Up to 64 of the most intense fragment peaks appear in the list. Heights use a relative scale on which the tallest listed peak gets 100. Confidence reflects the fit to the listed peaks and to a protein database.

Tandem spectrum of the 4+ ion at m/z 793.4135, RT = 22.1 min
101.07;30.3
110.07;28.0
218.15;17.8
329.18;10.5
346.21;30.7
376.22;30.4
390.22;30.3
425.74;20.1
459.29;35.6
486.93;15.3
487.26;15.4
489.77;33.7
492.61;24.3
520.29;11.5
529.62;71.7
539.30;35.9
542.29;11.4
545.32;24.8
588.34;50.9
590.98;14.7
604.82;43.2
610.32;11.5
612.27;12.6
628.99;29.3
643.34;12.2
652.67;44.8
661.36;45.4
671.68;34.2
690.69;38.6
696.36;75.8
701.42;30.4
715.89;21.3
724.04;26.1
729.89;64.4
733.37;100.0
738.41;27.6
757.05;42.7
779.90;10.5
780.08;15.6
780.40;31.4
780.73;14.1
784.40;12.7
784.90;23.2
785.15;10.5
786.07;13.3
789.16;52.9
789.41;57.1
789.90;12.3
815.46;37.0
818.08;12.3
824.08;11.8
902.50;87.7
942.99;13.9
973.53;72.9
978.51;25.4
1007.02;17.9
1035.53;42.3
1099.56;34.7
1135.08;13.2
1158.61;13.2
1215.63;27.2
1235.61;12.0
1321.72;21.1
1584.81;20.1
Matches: {"RFIQPHAQVMIHQPSGGAGGQASNIEIQAK": 0.99}
Theoretical neutral mass: 3169.6203 Da
Mass error: +1.4 ppm
Cleavages seen: 22 of 29
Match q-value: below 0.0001
Observed mass: 3169.625 Da
Stretches of unproven order: R1-Q4, P5-H6, P14-S15, A29-K30
Peak annotations: 218.15 y2, 346.21 y3, 459.29 y4, 588.34 y5, 701.42 y6, 815.46 y7, 902.50 y8, 973.53 y9, 487.26 y9++, 1158.61 y11, 1215.63 y12, 1584.81 y17, 545.32 b4, 390.22 b6++, 425.74 b7++, 489.77 b8++, 539.30 b9++, 604.82 b10++, 1321.72 b11, 661.36 b11++, 729.89 b12++, 486.93 b12+++, 529.62 b13+++, 590.98 b15+++, 942.99 b17++, 628.99 b17+++, 978.51 b18++, 652.67 b18+++, 1007.02 b19++, 671.68 b19+++, 1035.53 b20++, 690.69 b20+++, 1099.56 b21++, 733.37 b21+++, 1135.08 b22++, 757.05 b22+++, 786.07 b23+++, 1235.61 b24++, 824.08 b24+++, 329.18 y3-NH3, 542.29 y10-H2O++, 784.40 y17-NH3++, 789.16 prec-NH3++++, 101.07 imm Q, 110.07 imm H, 784.90 y17-NH3++ isotope, 789.41 prec-NH3++++ isotope

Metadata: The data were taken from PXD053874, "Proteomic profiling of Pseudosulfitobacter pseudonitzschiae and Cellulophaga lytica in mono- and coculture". The study's record names Cellulophaga lytica and Pseudosulfitobacter pseudonitzschiae. Experimental condition: material: cells from agar colonies; medium: RMAR agar (1.2% agar). Enzyme used for proteolysis: trypsin. Precursors were fragmented using HCD; instrument: Orbitrap Exploris 480.